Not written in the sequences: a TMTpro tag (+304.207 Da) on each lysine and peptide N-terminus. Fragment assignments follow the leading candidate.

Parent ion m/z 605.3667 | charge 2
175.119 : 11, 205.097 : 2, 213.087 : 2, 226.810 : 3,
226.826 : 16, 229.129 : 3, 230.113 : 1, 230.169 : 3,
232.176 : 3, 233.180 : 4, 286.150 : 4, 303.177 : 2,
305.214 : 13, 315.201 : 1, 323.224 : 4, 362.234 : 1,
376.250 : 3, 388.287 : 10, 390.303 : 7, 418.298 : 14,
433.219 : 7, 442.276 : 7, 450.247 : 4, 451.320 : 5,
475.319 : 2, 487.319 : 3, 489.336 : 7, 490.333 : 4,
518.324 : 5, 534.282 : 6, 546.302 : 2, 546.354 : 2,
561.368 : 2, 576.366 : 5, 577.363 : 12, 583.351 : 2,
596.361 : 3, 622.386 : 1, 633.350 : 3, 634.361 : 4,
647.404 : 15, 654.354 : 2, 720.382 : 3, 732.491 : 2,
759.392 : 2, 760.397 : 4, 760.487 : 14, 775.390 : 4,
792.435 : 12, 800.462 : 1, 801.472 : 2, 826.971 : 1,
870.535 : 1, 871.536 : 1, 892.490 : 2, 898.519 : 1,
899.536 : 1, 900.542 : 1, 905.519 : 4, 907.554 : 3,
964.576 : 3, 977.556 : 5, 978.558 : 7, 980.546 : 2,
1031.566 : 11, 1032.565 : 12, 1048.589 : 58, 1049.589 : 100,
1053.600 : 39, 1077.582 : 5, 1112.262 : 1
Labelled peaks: y(1) at 175.12 | y(2)-NH3 at 229.13 | int(GTA) at 230.11 | y(3)-NH3 at 286.15 | y(3) at 303.18 | intact tag at 305.21 | a(1) at 390.30 | b(1) at 418.30 | y(4)-NH3 at 433.22 | y(4) at 450.25 | b(2) at 475.32 | y(5)-NH3 at 546.30 | b(3) at 576.37 | precursor-H2O++ at 596.36 | y(6) at 634.36 | b(4) at 647.40 | a(5) at 732.49 | b(5) at 760.49 | y(8) at 792.44 | b(6) at 907.55 | b(7) at 964.58
Leading candidate: IGTAIFGAR
Confidence: 0.99
Formula: C49[13C]7H93N13[15N]2O14
Calculated mass: 1208.7202 Da
Matched intensity: 25%
Observed mass: 1208.719 Da
Residues whose order the peaks leave open: none

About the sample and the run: Cleaved with trypsin. Data were collected on Orbitrap Fusion Lumos.